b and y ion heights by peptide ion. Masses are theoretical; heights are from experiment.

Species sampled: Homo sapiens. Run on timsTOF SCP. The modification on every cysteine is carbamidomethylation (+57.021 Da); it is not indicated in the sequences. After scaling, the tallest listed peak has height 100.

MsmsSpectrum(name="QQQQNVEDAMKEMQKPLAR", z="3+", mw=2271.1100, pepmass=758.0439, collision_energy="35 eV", peakList={257.124: (59, "b2"), 356.727: (18, "y6 2+"), 385.183: (42, "b3"), 456.293: (68, "y4"), 486.768: (53, "y8 2+"), 513.242: (32, "b4"), 550.816: (100, "y9 2+"), 584.388: (62, "y5"), 616.336: (27, "y10 2+"), 627.285: (42, "b5"), 651.855: (46, "y11 2+"), 709.368: (18, "y12 2+"), 712.446: (50, "y6"), 726.353: (52, "b6"), 773.889: (49, "y13 2+"), 823.424: (66, "y14 2+"), 843.487: (38, "y7"), 880.445: (45, "y15 2+"), 944.474: (45, "y16 2+"), 972.530: (15, "y8"), 1008.504: (26, "y17 2+"), 1231.665: (38, "y10")})

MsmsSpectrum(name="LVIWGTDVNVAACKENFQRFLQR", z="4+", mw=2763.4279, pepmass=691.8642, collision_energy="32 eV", peakList={213.160: (75, "b2"), 326.244: (79, "b3"), 512.323: (58, "b4"), 670.392: (73, "b6"), 763.388: (55, "y11 2+"), 798.907: (67, "y12 2+"), 834.425: (55, "y13 2+"), 883.960: (34, "y14 2+"), 884.488: (91, "b8"), 940.981: (10, "y15 2+"), 1048.029: (42, "y17 2+"), 1127.063: (100, "y19 2+")})

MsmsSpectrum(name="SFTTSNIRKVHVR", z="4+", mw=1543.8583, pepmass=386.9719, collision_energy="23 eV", peakList={510.315: (23, "y4"), 511.323: (80, "y8 2+"), 554.839: (100, "y9 2+"), 605.362: (58, "y10 2+"), 638.410: (47, "y5"), 655.886: (23, "y11 2+")})

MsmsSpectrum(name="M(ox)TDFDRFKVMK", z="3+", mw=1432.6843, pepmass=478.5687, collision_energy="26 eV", peakList={278.153: (49, "y2"), 364.117: (45, "b3"), 377.222: (70, "y3"), 404.747: (43, "y6 2+"), 462.260: (82, "y7 2+"), 535.794: (83, "y8 2+"), 593.308: (100, "y9 2+"), 643.832: (64, "y10 2+")})

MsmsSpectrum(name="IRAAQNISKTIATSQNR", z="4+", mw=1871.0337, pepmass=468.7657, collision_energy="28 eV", peakList={341.230: (52, "b3"), 412.267: (46, "b4"), 417.220: (49, "y3"), 504.252: (51, "y4"), 540.325: (54, "b5"), 605.300: (100, "y5"), 654.368: (11, "b6"), 676.337: (25, "y6"), 982.579: (37, "b9")})

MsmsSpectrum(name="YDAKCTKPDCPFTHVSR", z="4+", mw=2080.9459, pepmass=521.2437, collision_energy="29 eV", peakList={249.643: (56, "y4 2+"), 262.151: (58, "y2"), 279.098: (31, "b2"), 300.167: (45, "y5 2+"), 350.135: (25, "b3"), 361.219: (46, "y3"), 422.227: (100, "y7 2+"), 434.205: (25, "b7 2+"), 482.731: (60, "b8 2+"), 498.278: (90, "y4"), 502.243: (74, "y8 2+"), 559.756: (46, "y9 2+"), 599.326: (38, "y5"), 608.282: (42, "y10 2+"), 620.260: (54, "b10 2+"), 638.260: (8, "b5"), 672.330: (57, "y11 2+"), 739.308: (36, "b6"), 746.394: (34, "y6"), 802.869: (33, "y13 2+"), 843.447: (62, "y7"), 867.403: (15, "b7"), 1003.478: (46, "y8"), 1118.505: (14, "y9")})